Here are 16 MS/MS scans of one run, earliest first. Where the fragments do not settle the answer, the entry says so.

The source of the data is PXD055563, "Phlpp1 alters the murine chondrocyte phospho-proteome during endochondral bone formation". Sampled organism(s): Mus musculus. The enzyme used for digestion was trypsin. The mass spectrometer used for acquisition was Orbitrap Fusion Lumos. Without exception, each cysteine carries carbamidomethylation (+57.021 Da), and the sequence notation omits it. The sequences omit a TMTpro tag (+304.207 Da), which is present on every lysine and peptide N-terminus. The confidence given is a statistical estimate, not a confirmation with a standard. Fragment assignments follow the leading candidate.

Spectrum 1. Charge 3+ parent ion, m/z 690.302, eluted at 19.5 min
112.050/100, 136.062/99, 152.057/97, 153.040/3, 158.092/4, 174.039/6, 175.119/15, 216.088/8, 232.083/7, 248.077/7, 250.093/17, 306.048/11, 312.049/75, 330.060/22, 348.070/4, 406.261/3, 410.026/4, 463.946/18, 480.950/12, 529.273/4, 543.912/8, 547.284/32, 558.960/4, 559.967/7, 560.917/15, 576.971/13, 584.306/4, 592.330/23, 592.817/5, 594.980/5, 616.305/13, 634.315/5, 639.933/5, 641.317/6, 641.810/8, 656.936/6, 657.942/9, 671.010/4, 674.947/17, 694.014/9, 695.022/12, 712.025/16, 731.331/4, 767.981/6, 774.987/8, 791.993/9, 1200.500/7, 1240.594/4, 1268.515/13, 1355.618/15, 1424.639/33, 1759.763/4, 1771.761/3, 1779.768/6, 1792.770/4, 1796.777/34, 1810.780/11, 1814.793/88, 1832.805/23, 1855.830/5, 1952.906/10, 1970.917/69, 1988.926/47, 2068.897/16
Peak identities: y1-NH3 158.092, y1 175.119, b1 406.261, y5-H2O 529.273, y5 547.284, y6-H3PO4 616.305, y7-H3PO4 731.331, b8 1240.594, b9 1355.618, b10-H3PO4 1424.639, p 2068.897
First choice: TQSSSCERDS(ph)PSTSR
P(correct): 0.85
Competing matches: none of these (0.15)
Molecular formula: C70[13C]7H131N24[15N]2O36PS | Explained intensity: 12% | Precursor neutral mass: 2067.884 Da

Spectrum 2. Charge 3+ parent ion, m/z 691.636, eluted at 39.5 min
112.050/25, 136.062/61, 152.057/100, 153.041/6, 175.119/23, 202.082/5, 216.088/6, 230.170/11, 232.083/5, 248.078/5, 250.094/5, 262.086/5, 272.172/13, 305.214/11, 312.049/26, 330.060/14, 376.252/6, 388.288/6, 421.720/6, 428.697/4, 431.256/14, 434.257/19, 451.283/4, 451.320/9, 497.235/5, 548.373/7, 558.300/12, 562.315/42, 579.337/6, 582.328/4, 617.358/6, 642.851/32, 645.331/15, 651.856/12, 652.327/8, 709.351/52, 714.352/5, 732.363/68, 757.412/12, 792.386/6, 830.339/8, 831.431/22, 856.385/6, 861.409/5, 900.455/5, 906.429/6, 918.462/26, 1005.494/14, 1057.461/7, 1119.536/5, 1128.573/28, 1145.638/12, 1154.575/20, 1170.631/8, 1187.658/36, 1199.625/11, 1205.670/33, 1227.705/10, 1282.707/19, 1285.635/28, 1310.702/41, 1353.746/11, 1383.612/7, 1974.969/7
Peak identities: y1 175.119, intact tag 305.214, b1 434.257, y6-H3PO4 558.300, b2 562.315, y7-H3PO4 645.331, b3 709.351, y8-H3PO4 732.363, b4-CH4SO 792.386, y8 830.339, y9-H3PO4 831.431, b4 856.385, b5-CH4SO 906.429, y10-H3PO4 918.462, y11-H3PO4 1005.494, b6 1057.461, y12-H3PO4 1119.536
First choice: EQM(ox)M(ox)NSSVSSGS(ph)GSLR
P(correct): 0.55
Competing matches: EQM(ox)M(ox)NSSVSSGSGS(ph)LR (0.35)
The site of the modification is ambiguous.
Precursor neutral mass: 2071.886 Da

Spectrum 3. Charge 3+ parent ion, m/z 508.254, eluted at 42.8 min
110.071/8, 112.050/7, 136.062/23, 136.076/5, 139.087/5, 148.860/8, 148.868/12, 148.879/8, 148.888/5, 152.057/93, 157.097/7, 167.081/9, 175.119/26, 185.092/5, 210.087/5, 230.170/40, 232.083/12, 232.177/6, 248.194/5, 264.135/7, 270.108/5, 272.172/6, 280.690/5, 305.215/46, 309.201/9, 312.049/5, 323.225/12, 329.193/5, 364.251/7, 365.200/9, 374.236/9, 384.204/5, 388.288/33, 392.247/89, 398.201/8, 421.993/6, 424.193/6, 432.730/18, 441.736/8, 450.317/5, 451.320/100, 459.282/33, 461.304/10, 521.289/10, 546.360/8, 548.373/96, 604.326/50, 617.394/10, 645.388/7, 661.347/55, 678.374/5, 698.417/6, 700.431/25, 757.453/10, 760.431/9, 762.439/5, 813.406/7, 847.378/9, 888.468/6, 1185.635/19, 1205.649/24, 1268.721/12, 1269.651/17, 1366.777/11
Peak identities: int. PDG 270.108, intact tag 305.215, y3-H3PO4²⁺ 309.201, a1 364.251, b1 392.247, y1 451.320, a2 461.304, y2 548.373, b3 604.326, y3-H3PO4 617.394, b4 661.347
First choice: SPDGM(ox)S(ph)PK
P(correct): 0.99
Molecular formula: C49[13C]14H106N11[15N]4O23PS | Explained intensity: 42% | Precursor neutral mass: 1521.740 Da

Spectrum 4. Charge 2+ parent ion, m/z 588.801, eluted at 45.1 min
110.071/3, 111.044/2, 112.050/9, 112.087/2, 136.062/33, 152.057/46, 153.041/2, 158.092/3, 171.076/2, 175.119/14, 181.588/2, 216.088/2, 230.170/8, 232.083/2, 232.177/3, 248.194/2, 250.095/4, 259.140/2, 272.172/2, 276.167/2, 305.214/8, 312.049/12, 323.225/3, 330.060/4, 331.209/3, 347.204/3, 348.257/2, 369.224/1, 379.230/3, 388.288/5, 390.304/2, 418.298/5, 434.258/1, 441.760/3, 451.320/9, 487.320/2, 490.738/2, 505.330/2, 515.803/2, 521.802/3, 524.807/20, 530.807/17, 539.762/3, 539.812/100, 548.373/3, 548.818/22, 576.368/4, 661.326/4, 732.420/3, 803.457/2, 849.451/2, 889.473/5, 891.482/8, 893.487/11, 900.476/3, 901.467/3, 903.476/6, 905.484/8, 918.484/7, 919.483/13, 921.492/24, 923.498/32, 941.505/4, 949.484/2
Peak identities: imm(R-NH3) 112.087, y1-NH3 158.092, y1 175.119, y2-NH3 259.140, y2 276.167, intact tag 305.214, y3 347.204, a1 390.304, b1 418.298, b2-H2O 487.320, b2 505.330, p-H3PO4²⁺ 539.812, a3 548.373, b3 576.368, y7-H3PO4 661.326, b5-H3PO4 732.420, b6-H3PO4 803.457
First choice: ISAS(ph)SATR
P(correct): 0.55
Competing matches: ISASS(ph)ATR (0.45)
The site of the modification is ambiguous.
Precursor neutral mass: 1175.587 Da

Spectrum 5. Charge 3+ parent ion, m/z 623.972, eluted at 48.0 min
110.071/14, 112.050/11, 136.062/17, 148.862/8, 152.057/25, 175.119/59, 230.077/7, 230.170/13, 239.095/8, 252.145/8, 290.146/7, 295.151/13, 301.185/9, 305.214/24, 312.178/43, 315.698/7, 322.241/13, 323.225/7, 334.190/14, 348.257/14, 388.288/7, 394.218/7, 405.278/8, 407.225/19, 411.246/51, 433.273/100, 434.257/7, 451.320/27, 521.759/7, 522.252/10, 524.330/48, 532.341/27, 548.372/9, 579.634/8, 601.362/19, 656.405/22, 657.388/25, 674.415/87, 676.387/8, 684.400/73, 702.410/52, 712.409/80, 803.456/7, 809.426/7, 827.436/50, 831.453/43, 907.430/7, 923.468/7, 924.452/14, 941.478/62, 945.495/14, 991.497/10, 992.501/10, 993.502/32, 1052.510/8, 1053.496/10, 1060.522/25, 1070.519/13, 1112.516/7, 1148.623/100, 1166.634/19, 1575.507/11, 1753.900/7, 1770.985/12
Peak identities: imm(H) 110.071, y1 175.119, int. ND 230.077, y2-NH3 295.151, intact tag 305.214, y2 312.178, y3-NH3 394.218, a1 405.278, y3 411.246, b1 433.273, y4 524.330, b2 532.341, b3-H3PO4 601.362, b4-H3PO4 702.410, y6 712.409, y7-H2O 809.426, y7 827.436, b5-H3PO4 831.453, y8-H2O 923.468, y8-NH3 924.452, y8 941.478, b6-H3PO4 945.495, y9-H2O 1052.510, y9-NH3 1053.496, b7-H3PO4 1060.522, y9 1070.519
First choice: QVS(ph)TENDSTLVHR
P(correct): 0.95
Molecular formula: C68[13C]7H126N21[15N]2O30P | Explained intensity: 54% | Precursor neutral mass: 1868.894 Da

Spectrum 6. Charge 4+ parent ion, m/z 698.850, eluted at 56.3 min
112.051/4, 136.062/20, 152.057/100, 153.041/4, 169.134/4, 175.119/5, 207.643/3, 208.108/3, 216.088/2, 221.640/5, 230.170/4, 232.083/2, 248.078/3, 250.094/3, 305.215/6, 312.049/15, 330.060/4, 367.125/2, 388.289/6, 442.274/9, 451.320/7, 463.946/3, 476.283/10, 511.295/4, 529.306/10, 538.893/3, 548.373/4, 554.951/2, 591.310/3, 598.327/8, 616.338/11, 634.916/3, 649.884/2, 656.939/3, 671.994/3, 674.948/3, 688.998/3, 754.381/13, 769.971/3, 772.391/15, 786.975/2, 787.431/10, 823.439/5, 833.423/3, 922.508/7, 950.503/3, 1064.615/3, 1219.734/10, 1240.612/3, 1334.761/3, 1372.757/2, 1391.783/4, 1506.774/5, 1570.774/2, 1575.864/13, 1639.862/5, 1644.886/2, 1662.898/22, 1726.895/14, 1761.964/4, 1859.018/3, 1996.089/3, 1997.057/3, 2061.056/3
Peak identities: y1 175.119, b1²⁺ 221.640, intact tag 305.215, b1 442.274, y4 476.283, b2-H2O 511.295, b2 529.306, y5 591.310, b3-H2O 598.327, b3 616.338, b5-H3PO4 772.391, y7 787.431, y8 1219.734, y9 1334.761, y12-CH4SO 1575.864, y12 1639.862, y13-CH4SO 1662.898, y13 1726.895, y14-CH4SO 1761.964, y15-CH4SO 1859.018
First choice: HSSSS(ph)PVSGTM(ox)DKPVDLSTR
P(correct): 0.75
Competing matches: HSSS(ph)SPVSGTM(ox)DKPVDLSTR (0.20)
The site of the modification is ambiguous.
Precursor neutral mass: 2791.371 Da

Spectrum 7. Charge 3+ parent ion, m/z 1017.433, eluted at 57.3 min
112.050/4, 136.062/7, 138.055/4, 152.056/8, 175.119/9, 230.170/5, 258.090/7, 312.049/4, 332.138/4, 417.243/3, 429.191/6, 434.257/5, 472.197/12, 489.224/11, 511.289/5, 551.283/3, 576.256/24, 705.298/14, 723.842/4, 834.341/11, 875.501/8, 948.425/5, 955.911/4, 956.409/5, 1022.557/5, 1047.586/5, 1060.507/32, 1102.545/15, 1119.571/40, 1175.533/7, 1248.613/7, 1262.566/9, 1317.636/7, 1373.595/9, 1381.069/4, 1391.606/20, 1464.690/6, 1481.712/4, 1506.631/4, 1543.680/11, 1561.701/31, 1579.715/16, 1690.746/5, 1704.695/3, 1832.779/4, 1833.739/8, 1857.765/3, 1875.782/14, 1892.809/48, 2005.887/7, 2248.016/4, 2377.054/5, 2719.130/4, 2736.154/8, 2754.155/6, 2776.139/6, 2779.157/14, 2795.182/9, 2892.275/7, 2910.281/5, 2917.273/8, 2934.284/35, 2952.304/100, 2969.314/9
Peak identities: y1 175.119, int. PC 258.090, b1 434.257, y4-NH3 472.197, y4 489.224, b6-H2O²⁺ 551.283, y5 576.256, y6 705.298, b9-H3PO4²⁺ 723.842, y7 834.341, b4 875.501, y9 1060.507, b6-NH3 1102.545, b6 1119.571, y10 1175.533, b7 1248.613, y11 1262.566, b8-H3PO4 1317.636, y12-H2O 1373.595, y12 1391.606, y13 1506.631, b10-H3PO4 1561.701, b11-H3PO4 1690.746, y15-H3PO4 1704.695, y16-H3PO4 1833.739, b13-H3PO4 1892.809, b14-H3PO4 2005.887, b16-H3PO4 2248.016, b17-H3PO4 2377.054
First choice: EREREDES(ph)EDESDILEESPCGR
P(correct): 0.99
Molecular formula: C111[13C]7H190N33[15N]2O55PS | Explained intensity: 51% | Precursor neutral mass: 3049.277 Da

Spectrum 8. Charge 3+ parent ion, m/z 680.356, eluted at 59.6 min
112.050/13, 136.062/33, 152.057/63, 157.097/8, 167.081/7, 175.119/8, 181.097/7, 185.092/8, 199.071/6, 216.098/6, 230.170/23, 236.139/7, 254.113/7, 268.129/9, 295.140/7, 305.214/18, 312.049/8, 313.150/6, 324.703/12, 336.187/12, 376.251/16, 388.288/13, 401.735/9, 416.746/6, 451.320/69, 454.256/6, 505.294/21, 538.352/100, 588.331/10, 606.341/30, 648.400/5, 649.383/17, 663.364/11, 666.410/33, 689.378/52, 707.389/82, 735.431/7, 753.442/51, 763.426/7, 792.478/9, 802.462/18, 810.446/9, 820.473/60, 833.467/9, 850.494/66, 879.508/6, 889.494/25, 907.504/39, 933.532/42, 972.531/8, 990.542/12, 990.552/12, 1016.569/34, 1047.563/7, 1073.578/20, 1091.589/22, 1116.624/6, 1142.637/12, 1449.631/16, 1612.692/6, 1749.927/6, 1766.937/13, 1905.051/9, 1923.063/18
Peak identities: int. PS-CO 157.097, int. PS-H2O 167.081, int. PS 185.092, int. SQ 216.098, int. PSQ-H2O 295.140, intact tag 305.214, int. PSQ 313.150, y3-H2O²⁺ 324.703, b1 376.251, y5-H2O²⁺ 416.746, y1 451.320, b2 505.294, y2 538.352, b3-H2O 588.331, b3 606.341, y3-H2O 648.400, y3-NH3 649.383, y3 666.410, b4-H2O 689.378, b4 707.389, y4-H2O 735.431, y4 753.442, a5 792.478, b5-H2O 802.462, b5 820.473, y5-NH3 833.467, y5 850.494, a6 879.508, b6-H2O 889.494, b6 907.504, y6-H3PO4 933.532, b7-H2O 990.542, b8-H3PO4 1091.589
First choice: AETTLSTT(ph)PSQSK
P(correct): 0.90
Competing matches: AETTLST(ph)TPSQSK (0.05)
The site of the modification is ambiguous.
Molecular formula: C71[13C]14H146N17[15N]4O33P | Explained intensity: 68% | Precursor neutral mass: 2038.046 Da

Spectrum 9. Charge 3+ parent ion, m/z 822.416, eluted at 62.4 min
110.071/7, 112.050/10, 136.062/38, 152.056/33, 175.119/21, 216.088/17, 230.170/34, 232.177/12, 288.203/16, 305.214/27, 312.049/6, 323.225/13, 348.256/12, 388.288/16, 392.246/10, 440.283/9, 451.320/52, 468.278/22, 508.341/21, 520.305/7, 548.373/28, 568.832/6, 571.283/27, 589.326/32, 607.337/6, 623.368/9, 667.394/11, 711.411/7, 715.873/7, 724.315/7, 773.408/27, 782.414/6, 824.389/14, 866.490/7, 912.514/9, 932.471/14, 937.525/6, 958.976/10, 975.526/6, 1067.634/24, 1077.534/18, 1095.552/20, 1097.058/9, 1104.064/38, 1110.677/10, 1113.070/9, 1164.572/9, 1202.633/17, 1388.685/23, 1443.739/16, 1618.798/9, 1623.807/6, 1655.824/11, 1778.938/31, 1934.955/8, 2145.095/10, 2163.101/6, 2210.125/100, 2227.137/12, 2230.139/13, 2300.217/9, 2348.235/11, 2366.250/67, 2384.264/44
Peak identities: intact tag 305.214, b1 392.246, y1 451.320, b2 520.305, b3-H3PO4 589.326, y3 667.394, b11-H3PO4²⁺ 715.873, y5 866.490, y6 937.525, b16-H3PO4²⁺ 958.976, y14 1778.938
First choice: SQS(ph)PLRGGMTEAAQTDK
P(correct): 0.45
Competing matches: SQSPLRGGMT(ph)EAAQTDK (0.45)
The site of the modification is ambiguous.
Precursor neutral mass: 2464.226 Da

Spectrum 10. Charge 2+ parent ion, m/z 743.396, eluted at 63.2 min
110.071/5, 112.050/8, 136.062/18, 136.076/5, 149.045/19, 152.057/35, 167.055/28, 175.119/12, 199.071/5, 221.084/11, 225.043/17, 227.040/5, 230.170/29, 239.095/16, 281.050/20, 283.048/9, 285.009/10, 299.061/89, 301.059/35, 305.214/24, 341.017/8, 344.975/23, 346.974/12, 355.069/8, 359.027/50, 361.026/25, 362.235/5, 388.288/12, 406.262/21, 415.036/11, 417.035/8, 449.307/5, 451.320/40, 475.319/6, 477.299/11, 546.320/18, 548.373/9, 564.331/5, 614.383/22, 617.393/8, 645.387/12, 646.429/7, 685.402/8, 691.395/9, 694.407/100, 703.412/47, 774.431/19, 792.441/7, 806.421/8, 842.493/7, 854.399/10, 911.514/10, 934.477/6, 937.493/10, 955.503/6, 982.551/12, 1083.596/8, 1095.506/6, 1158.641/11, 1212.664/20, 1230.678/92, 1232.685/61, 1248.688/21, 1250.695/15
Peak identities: imm(Y) 136.076, intact tag 305.214, b1 406.262, a2 449.307, y1 451.320, b2 477.299, b3-H3PO4 546.320, y2 614.383, b4-H3PO4 645.387, p-H3PO4²⁺ 694.407, b5-H3PO4 774.431, y4 842.493, b5-H2O 854.399, y5-H3PO4 911.514, b6-H3PO4 937.493, y6-H3PO4 982.551
First choice: TAS(ph)VEYK
P(correct): 0.98
Molecular formula: C51[13C]14H107N10[15N]4O22P | Explained intensity: 27% | Precursor neutral mass: 1484.777 Da

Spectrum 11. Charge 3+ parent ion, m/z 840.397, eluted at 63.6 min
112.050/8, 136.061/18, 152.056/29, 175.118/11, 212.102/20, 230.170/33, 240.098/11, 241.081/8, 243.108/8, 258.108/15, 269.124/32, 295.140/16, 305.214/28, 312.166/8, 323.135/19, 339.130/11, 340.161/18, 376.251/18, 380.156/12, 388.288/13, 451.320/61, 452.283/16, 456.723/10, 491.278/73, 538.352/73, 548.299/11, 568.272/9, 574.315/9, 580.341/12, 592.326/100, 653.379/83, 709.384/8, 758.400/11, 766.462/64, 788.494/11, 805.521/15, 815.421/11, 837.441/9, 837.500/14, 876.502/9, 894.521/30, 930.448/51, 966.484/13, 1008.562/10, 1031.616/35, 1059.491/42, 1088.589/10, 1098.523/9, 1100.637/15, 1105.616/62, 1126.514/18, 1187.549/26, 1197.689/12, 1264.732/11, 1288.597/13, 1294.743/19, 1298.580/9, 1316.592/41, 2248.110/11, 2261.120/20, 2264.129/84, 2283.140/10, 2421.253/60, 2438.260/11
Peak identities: int. PN 212.102, int. EQ-H2O 240.098, int. NGA 243.108, int. EQ 258.108, int. PNG 269.124, intact tag 305.214, int. PNGA 340.161, b1 376.251, y1 451.320, b2 491.278, y2 538.352, int. PNGALD 568.272, b3-H2O 574.315, b3 592.326, y3 653.379, b5-H3PO4 758.400, y4 766.462, b6-H3PO4 815.421, y5 837.500, y6-H2O 876.502, y6 894.521, b7-H3PO4 930.448, y7 1008.562, b8-H3PO4 1059.491, y8-NH3 1088.589, y8 1105.616, b9-H3PO4 1187.549, b10-H3PO4 1316.592
First choice: ADTPS(ph)GDEQEPNGALDSK
P(correct): 0.98
Molecular formula: C89[13C]14H166N23[15N]4O43P | Explained intensity: 60% | Precursor neutral mass: 2518.169 Da

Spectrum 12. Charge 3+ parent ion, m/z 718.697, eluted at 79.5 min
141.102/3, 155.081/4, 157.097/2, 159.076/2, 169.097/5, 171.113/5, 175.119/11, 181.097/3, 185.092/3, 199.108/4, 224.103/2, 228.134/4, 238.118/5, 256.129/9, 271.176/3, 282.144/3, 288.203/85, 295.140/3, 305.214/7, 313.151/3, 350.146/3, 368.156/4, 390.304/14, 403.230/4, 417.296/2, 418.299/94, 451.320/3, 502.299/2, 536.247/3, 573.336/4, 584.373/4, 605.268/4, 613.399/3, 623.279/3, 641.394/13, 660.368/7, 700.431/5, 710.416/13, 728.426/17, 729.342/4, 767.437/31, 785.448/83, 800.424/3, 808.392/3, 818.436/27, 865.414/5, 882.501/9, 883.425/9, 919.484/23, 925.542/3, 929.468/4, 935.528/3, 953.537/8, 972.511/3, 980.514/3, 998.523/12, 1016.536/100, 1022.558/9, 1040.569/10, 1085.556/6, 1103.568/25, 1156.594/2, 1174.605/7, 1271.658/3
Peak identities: int. PA-CO 141.102, int. GP 155.081, int. SP-CO 157.097, int. AS 159.076, int. PA 169.097, int. AV 171.113, y1 175.119, int. PT-H2O 181.097, int. SP 185.092, int. PT 199.108, int. PAS-H2O 238.118, int. PAS 256.129, y2-NH3 271.176, y2 288.203, intact tag 305.214, int. SGPA 313.151, a1 390.304, y3 403.230, b1 418.299, y4 502.299, y5 573.336, b3-H3PO4 584.373, b4-H3PO4 641.394, y6 660.368, b5-H3PO4 728.426, b6-H3PO4 785.448, y8-H2O 800.424, b5-H2O 808.392, y8 818.436, b6-H2O 865.414, b7-H3PO4 882.501, b6 883.425, y9 919.484, b8-H3PO4 953.537, y10-H2O 998.523, y10 1016.536, b9-H3PO4 1040.569, y11-H2O 1085.556, y11 1103.568, y12-H2O 1156.594, y12 1174.605, y13 1271.658
First choice: LPS(ph)GSGPASPTTGSAVDIR
P(correct): 0.95
Molecular formula: C82[13C]7H150N23[15N]2O34P | Explained intensity: 85% | Precursor neutral mass: 2153.069 Da

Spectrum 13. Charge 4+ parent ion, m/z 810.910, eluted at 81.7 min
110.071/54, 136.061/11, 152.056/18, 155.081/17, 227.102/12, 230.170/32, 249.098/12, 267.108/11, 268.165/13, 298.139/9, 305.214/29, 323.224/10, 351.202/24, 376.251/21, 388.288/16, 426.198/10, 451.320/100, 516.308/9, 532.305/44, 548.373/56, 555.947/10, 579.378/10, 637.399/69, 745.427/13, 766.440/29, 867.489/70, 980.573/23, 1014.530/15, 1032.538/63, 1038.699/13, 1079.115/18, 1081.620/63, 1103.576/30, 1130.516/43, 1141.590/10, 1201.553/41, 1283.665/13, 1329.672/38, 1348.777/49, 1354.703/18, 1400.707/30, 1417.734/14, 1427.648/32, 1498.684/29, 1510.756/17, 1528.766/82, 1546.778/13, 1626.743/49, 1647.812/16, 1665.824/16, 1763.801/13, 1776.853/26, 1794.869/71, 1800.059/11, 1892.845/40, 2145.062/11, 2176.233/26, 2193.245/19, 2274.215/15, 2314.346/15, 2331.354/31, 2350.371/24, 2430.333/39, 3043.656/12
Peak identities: imm(H) 110.071, int. PG 155.081, int. PE 227.102, int. HE-H2O 249.098, int. HE 267.108, int. PGI 268.165, int. APE 298.139, intact tag 305.214, int. PEAQ 426.198, y1 451.320, y6-H2O²⁺ 532.305, y2 637.399, b4-H3PO4 745.427, y3 766.440, y4 867.489, y5 980.573, b7-H3PO4 1032.538, y6 1081.620, b8-H3PO4 1103.576, b7 1130.516, b8 1201.553, b10-H3PO4 1329.672, y9 1348.777, b11-H3PO4 1400.707, b10 1427.648, b11 1498.684, b12-H3PO4 1528.766, b12 1626.743, b13-H3PO4 1665.824, b13 1763.801, b14-H3PO4 1794.869, b14 1892.845
First choice: RQSS(ph)TADAPEAQHEPGITITEWK
P(correct): 0.50
Competing matches: RQSST(ph)ADAPEAQHEPGITITEWK (0.25); RQS(ph)STADAPEAQHEPGITITEWK (0.20)
The site of the modification is ambiguous.
Precursor neutral mass: 3239.611 Da

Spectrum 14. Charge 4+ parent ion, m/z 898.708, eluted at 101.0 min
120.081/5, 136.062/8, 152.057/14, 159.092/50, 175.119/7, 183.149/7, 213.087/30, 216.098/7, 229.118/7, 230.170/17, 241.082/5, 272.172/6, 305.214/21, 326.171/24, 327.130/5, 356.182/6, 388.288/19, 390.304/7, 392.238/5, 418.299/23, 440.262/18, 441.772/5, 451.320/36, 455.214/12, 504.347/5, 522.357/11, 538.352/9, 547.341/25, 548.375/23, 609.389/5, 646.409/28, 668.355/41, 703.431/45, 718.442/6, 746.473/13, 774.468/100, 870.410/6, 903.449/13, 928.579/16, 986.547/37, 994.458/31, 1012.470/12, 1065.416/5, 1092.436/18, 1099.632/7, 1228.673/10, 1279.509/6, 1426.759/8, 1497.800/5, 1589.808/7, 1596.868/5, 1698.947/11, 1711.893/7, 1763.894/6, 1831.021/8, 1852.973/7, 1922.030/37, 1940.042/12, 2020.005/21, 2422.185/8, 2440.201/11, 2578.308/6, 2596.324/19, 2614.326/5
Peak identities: y1 175.119, int. PD 213.087, int. NT 216.098, int. EV 229.118, y2 272.172, intact tag 305.214, y6-NH3²⁺ 326.171, a1 390.304, b1 418.299, y4 440.262, int. PDLE 455.214, int. AK 504.347, b2 547.341, b3 646.409, y6 668.355, b4 703.431, int. DVAK 718.442, a5 746.473, b5 774.468, int. PIDVAK 928.579, b7 986.547, y9-H3PO4 994.458, y9 1092.436, b8 1099.632, b9 1228.673, y11-H3PO4 1497.800, y12-H3PO4 1596.868, y13-H3PO4 1711.893, y15-H3PO4 1922.030, y15 2020.005
First choice: IEVGAPDLENTEPIDVAKPCS(ph)PMPAPR
P(correct): 0.99
Molecular formula: C141[13C]14H254N35[15N]4O51PS2 | Explained intensity: 62% | Precursor neutral mass: 3590.803 Da

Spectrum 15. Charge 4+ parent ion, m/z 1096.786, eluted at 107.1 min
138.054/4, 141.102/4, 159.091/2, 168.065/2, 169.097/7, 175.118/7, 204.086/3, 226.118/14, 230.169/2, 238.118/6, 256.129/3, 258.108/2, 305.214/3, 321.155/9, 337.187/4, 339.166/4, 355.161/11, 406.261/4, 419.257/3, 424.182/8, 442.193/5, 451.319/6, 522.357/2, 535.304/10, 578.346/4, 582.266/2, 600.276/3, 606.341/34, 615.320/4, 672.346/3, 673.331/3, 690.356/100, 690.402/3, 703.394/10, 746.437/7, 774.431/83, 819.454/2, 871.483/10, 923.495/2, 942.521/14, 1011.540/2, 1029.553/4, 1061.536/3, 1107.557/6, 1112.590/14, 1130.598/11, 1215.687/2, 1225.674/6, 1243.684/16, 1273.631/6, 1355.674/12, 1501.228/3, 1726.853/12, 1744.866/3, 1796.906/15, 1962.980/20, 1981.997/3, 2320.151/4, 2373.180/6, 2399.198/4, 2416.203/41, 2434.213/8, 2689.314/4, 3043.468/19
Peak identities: int. AP-CO 141.102, imm(W) 159.091, int. AP 169.097, y1 175.118, int. PQ 226.118, int. PAS-H2O 238.118, int. PAS 256.129, int. QE 258.108, intact tag 305.214, int. APAP 337.187, int. PQE 355.161, b1 406.261, int. PQES 442.193, b2 535.304, a3 578.346, b3 606.341, y6-H2O 672.346, y6-NH3 673.331, y6 690.356, b4 703.394, a5 746.437, b5 774.431, b6 871.483, b7 942.521, b8-H2O 1011.540, b8 1029.553, b9-H2O 1112.590, b9 1130.598, a10 1215.687, b10-H2O 1225.674, b10 1243.684, y12 1355.674, y16 1796.906, y18-H3PO4 1962.980, y23-H3PO4 2416.203, y25-H3PO4 2689.314, y28-H3PO4 3043.468
First choice: TEAPAPASTIPQESWPGPTTPS(ph)PTSRPPWAVDPAFAER
P(correct): 0.80
Competing matches: none of these (0.20)
Precursor neutral mass: 4383.115 Da

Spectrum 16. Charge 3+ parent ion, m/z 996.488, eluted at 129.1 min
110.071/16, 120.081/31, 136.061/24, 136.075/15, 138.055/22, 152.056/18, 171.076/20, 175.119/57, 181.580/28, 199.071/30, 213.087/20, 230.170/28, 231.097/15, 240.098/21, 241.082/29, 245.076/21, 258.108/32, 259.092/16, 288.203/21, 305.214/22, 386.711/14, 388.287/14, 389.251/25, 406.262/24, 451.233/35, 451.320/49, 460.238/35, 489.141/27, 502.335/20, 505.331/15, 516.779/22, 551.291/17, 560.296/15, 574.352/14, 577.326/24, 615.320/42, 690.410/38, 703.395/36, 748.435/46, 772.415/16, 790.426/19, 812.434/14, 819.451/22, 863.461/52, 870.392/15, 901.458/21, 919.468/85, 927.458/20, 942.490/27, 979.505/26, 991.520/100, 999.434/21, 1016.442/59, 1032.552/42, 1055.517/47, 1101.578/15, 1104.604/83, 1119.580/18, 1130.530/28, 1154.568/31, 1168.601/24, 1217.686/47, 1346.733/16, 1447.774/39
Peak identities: imm(Y) 136.075, y1 175.119, y2 288.203, intact tag 305.214, y3 389.251, b1 406.262, y4 502.335, b2 505.331, b3-H3PO4 574.352, b4-H3PO4 703.395, y6-CH4SO 748.435, b5-H3PO4 790.426, y6 812.434, y7-CH4SO 863.461, b5-H2O 870.392, b6-H3PO4 919.468, y7 927.458, y8-CH4SO 991.520, b6-H2O 999.434, b7-H3PO4 1032.552, y8 1055.517, y9-CH4SO 1104.604, b8-H3PO4 1119.580, b7 1130.530, y9 1168.601, y10-CH4SO 1217.686, y11-CH4SO 1346.733, y12-CH4SO 1447.774
First choice: TVS(ph)ESELSTSATELLQDYM(ox)LTLR
P(correct): 0.98
Molecular formula: C118[13C]7H209N28[15N]2O49PS | Explained intensity: 51% | Precursor neutral mass: 2986.442 Da